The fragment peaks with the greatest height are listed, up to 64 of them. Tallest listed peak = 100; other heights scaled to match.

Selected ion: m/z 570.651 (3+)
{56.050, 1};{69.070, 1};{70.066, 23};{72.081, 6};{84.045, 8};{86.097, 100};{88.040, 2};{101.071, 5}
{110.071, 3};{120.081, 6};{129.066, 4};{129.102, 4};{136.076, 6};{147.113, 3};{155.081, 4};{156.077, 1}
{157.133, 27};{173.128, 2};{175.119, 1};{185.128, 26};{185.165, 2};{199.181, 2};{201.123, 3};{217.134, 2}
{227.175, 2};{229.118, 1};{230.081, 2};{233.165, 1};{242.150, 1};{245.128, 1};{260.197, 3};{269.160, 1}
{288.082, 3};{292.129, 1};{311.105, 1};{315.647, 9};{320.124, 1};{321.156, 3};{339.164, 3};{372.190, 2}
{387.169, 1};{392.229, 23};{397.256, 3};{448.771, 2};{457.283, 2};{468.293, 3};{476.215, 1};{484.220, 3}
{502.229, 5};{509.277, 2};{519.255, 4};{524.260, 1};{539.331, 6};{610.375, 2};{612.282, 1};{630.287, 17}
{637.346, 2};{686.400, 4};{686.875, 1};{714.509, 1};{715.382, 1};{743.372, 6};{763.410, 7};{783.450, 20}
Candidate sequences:
  IAPGPSYQLPFAAHLK | 99%
PTMs: none
Formula: C82H124N20O20
Cleavages seen: 9 of 15
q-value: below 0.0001
Protein's organism: Cryptococcus neoformans
Observed mass: 1708.931 Da
Stretches of unproven order: I1-A2, P3-Q8
Interpreted peaks:
mz,ion
86.097,imm L/I
157.133,a(2)
185.128,b(2)
392.229,y(7)²⁺
70.066,imm P
783.450,y(7)
630.287,int. PGPSYQ
84.045,imm Q-NH3
763.410,y(14)²⁺
136.076,imm Y
120.081,imm F
539.331,y(5)
502.229,int. PGPSY
101.071,imm Q
686.400,y(6)
155.081,int. PG
129.102,y(1)-H2O
110.071,imm H
468.293,y(4)
260.197,y(2)
339.164,int. PGPS
147.113,y(1)
397.256,y(3)
637.346,int. PFAAHL
217.134,int. PF-CO
509.277,y(14)³⁺
448.771,y(8)²⁺
245.128,int. PF
524.260,int. PFAAH
242.150,int. QL
292.129,int. YQ
476.215,int. PSYQ

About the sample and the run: The sample material stems from Cryptococcus neoformans VNI. Recorded for this sample: strain: clinical isolate 2807 (VNI); material: cytoplasmic protein extract of yeast cells; medium: minimal medium. Cleavage enzyme: trypsin. The experiment used Q Exactive HF as its mass spectrometer.